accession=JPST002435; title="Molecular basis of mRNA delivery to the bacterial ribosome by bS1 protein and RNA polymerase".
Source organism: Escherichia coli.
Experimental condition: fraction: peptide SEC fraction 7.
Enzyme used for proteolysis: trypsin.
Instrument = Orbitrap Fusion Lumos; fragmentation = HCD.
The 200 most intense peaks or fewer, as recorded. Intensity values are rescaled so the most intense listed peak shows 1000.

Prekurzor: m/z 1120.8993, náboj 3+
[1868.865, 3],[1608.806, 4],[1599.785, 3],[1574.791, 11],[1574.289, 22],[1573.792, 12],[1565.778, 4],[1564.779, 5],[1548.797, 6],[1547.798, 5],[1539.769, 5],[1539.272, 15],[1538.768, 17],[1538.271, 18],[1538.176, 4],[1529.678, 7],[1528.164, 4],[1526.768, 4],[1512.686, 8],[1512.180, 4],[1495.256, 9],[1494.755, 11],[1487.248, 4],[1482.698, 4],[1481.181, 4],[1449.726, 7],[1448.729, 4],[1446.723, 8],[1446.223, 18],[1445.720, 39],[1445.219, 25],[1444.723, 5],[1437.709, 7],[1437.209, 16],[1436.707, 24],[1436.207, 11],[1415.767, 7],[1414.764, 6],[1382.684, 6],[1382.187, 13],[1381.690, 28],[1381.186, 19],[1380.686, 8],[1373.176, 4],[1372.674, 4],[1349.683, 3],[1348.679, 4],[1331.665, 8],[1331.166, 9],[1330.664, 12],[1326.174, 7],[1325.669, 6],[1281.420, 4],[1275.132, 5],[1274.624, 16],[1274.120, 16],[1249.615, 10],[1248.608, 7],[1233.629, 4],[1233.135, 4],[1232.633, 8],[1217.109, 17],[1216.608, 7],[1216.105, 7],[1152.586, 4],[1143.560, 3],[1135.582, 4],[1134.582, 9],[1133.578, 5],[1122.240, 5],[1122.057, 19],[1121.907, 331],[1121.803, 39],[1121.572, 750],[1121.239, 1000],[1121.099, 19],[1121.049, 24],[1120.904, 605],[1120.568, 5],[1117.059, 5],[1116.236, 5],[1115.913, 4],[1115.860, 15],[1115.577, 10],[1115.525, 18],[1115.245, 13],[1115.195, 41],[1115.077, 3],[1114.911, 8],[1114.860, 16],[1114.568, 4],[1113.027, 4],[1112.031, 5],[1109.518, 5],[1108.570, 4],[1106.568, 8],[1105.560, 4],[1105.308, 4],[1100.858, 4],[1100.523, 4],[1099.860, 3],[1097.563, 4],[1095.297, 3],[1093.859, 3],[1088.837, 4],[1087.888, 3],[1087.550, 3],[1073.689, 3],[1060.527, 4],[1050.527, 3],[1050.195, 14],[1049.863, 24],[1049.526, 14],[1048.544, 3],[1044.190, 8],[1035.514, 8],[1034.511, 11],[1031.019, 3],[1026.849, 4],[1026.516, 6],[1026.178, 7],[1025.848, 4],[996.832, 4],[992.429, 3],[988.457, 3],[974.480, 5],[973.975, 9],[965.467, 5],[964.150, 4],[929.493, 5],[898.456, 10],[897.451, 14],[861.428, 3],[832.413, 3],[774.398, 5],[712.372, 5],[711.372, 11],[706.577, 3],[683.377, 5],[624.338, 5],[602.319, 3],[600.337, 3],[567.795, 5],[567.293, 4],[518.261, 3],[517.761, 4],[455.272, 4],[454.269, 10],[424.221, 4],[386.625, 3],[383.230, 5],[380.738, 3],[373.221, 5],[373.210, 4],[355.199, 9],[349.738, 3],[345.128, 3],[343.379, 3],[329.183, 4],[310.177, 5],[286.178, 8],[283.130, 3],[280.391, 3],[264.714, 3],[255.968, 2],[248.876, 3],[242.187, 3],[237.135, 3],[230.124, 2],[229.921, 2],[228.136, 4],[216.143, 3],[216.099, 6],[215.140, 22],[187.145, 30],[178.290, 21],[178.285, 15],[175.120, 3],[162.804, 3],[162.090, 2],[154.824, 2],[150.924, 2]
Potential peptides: unassigned
Neutral mass: 3359.676 Da